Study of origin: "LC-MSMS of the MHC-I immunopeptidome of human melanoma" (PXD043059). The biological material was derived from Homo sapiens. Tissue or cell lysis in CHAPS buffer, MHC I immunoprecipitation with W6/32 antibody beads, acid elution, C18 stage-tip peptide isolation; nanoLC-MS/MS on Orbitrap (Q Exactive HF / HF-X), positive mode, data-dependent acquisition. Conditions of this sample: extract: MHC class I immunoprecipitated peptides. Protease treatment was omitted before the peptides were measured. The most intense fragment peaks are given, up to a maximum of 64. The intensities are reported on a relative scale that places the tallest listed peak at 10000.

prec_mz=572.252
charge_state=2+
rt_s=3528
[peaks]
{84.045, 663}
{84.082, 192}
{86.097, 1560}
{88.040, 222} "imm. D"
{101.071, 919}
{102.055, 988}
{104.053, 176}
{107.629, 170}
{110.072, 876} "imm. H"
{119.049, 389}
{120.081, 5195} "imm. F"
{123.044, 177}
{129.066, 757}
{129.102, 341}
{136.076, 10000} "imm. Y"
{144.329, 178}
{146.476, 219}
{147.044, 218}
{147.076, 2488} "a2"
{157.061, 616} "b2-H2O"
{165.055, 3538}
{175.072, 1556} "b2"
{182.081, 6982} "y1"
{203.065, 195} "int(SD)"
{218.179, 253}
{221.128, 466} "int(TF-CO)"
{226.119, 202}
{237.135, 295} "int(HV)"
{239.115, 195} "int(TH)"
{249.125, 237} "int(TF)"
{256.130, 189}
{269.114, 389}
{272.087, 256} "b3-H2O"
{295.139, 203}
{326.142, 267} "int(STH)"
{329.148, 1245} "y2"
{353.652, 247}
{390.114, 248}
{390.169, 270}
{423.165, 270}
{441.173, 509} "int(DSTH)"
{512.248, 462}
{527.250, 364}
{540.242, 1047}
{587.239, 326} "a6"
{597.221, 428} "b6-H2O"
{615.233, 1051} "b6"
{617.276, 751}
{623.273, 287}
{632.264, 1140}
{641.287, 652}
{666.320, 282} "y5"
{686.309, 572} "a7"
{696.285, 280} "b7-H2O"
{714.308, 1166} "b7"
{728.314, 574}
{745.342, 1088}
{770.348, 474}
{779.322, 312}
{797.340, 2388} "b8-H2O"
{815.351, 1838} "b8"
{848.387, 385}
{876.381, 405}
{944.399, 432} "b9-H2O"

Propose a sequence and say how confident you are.
1) SSDSTHVTFY - 0.99

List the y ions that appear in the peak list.
y1, y2 and y5.